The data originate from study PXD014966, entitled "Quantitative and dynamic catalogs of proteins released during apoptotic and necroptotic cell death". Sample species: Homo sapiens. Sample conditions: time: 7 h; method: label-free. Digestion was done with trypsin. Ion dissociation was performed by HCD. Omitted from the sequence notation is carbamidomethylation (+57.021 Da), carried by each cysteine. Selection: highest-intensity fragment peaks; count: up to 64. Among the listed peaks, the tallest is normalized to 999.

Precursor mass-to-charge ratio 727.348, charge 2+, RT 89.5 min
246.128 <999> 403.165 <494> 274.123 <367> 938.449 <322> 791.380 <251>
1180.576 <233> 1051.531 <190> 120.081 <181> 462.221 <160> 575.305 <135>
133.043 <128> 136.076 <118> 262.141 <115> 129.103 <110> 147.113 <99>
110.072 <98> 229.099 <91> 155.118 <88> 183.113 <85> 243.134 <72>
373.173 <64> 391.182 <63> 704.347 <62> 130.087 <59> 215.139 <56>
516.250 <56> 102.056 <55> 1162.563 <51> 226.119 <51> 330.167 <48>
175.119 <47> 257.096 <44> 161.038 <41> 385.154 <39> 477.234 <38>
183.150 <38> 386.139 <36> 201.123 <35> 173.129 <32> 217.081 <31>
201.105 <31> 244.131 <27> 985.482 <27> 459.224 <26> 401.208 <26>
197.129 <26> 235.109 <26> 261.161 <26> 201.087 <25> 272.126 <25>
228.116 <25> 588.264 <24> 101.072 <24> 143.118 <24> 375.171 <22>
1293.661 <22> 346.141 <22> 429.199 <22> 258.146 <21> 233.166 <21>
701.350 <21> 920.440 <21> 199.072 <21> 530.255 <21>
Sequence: CLELFSELAEDK (0.99)
Calculated monoisotopic mass: 1452.6806 Da
Matched intensity: 80%
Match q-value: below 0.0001
Protein match: Heat shock protein HSP 90-beta (HSP90AB1, P08238)
Taxon: Homo sapiens
Peaks accounted for:
246.13	a2
403.17	b3
274.12	b2
938.45	y8
791.38	y7
1180.58	y10
1051.53	y9
120.08	imm(F)
462.22	y4
575.31	y5
133.04	a1
262.14	y2
129.10	y1-H2O
147.11	y1
243.13	int LE
373.17	y3-H2O
391.18	y3
704.35	y6
130.09	y1-NH3
215.14	int LE-CO
516.25	b4
102.06	imm(E)
1162.56	y10-H2O
330.17	int SEL
385.15	b3-H2O
477.23	int ELFS
217.08	int SE
244.13	y2-H2O
235.11	int FS
261.16	int LF
201.09	int AE
375.17	a3
1293.66	y11
429.20	int LAED
233.17	int LF-CO
920.44	y8-H2O
199.07	int SE-H2O